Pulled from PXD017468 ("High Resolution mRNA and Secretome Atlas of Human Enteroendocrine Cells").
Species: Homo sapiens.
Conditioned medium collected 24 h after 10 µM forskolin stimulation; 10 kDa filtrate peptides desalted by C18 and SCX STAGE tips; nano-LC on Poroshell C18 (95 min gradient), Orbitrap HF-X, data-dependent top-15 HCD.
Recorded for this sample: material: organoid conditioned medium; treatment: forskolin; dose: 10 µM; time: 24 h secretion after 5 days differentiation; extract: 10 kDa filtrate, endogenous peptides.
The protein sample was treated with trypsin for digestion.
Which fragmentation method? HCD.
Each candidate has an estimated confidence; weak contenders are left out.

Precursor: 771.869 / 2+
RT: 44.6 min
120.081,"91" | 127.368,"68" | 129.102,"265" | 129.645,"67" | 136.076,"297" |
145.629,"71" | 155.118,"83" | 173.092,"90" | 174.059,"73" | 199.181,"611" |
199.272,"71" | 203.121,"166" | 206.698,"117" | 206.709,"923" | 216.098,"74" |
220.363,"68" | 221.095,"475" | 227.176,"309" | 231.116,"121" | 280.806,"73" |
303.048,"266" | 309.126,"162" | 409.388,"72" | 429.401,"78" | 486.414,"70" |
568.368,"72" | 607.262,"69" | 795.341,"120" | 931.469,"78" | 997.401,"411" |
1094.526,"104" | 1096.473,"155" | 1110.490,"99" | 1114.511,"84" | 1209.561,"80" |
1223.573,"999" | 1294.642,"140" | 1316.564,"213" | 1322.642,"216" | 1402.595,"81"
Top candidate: ILSDMRSQYEVMA [0.99]
Elemental formula: C65H107N17O22S2
Monoisotopic mass: 1541.7218 Da
Bond coverage: 6 of 12
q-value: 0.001
Protein match: Keratin, type I cytoskeletal 19 (KRT19, P08727)
Position in protein: 248-260
Species: Homo sapiens
Observed mass: 1541.723 Da
Peptide ends: one end was not made by the enzyme
Stretches of unproven order: S3-D4, M5-Q8, M12-A13
Peaks accounted for:
imm. Y	136.076
a2+	199.181
internal VM-CO	203.121
internal SQ	216.098
y2+	221.095
b2+	227.176
internal VM	231.116
b8+	931.469
b9+	1094.526
y9+	1114.511
b10+	1223.573
a11+	1294.642
y11+	1316.564
b11+	1322.642